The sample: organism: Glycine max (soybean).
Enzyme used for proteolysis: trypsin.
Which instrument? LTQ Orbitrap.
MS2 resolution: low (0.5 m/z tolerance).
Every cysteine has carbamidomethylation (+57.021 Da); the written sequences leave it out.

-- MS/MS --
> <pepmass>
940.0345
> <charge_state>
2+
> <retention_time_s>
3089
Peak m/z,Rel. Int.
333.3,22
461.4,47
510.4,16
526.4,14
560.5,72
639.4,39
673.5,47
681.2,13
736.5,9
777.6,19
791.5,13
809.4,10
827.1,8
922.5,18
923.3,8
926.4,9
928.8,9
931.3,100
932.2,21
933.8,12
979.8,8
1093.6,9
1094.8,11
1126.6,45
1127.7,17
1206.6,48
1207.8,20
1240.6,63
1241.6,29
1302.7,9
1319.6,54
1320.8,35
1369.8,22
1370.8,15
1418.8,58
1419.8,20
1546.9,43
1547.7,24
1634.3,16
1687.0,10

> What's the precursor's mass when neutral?
Take the m/z, subtract 1.00728, multiply what remains by 2, and you get 1878.054 Da.

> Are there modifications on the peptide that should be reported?
Nope.

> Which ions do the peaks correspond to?
precursor-H2O++ 931.3
y5 560.5
y11 1240.6
b13 1418.8
b12 1319.6
b11 1206.6
y4 461.4
y6 673.5
y10 1126.6
b14 1546.9
b6 639.4
b12 M+1 1320.8
y11 M+1 1241.6
b14 M+1 1547.7
y3 333.3
y12 1369.8
b13 M+1 1419.8
b11 M+1 1207.8
y14++ 777.6
y10 M+1 1127.7
b5 510.4
y12 M+1 1370.8
b16-H2O 1687.0
b10 1093.6
b7-NH3 736.5
b12-NH3 1302.7
y15++ 827.1

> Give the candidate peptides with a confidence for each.
IIVAIENPQDIIVQSAR [99%]